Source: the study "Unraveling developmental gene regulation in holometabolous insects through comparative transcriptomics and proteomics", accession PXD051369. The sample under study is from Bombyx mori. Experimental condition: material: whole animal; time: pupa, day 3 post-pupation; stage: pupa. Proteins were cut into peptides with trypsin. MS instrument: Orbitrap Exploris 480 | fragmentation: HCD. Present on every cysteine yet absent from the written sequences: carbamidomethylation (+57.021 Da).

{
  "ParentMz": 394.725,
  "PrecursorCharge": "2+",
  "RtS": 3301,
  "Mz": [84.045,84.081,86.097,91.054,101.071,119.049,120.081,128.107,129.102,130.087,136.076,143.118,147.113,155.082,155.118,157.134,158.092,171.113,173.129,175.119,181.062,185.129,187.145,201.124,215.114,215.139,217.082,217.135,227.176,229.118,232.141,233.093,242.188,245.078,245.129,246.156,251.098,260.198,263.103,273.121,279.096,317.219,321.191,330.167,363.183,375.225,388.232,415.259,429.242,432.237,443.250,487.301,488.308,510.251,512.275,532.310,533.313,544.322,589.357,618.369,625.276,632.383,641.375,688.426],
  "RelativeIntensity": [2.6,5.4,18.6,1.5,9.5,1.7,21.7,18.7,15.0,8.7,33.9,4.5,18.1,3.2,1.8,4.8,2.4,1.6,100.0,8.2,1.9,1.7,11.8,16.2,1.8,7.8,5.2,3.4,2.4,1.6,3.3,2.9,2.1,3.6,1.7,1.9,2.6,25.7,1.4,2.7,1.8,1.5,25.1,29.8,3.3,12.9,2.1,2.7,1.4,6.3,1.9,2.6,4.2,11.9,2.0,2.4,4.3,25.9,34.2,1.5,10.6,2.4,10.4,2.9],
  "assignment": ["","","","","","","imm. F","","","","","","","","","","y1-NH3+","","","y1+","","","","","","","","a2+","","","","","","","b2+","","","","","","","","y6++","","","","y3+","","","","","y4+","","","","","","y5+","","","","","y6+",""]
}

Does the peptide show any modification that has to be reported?
The answer is no.

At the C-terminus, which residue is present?
That is arginine (R).

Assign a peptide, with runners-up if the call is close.
FPGVNVR, probability 98%

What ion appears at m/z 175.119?
The ion at m/z 175.119 is y1+, corresponding to the last residue (R), charge 1+.

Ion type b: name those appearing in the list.
b2.

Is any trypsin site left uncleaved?
None were missed.